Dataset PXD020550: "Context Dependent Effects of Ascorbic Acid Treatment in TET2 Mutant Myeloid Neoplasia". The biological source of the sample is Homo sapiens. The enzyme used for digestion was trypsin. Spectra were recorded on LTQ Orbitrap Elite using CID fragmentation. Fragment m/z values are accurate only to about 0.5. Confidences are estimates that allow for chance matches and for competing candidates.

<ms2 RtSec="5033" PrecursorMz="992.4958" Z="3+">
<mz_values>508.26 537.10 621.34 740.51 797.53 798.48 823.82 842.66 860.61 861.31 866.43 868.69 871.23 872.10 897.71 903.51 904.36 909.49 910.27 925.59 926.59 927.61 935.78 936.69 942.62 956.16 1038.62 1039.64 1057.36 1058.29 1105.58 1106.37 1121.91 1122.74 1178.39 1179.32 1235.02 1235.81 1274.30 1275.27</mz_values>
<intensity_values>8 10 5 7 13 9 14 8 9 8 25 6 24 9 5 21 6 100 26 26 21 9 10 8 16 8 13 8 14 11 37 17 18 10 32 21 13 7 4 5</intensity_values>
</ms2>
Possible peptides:
- C[+47.9847]VEQIIEKDEGPFYTHLGAGPNVAAIR (very weak)
Assigned peaks:
508.26: b4
621.34: b5
740.51: y7
797.53: y8
823.82: y23(3+)
842.66: y16(2+)
866.43: y24(3+)
868.69: y9
871.23: y17(2+)
909.49: y25(3+)
925.59: y10
935.78: y18(2+)
1038.62: y11
1039.64: y11 M+1
1057.36: y20(2+)
1121.91: y21(2+)
1178.39: y22(2+)
1235.02: y23(2+)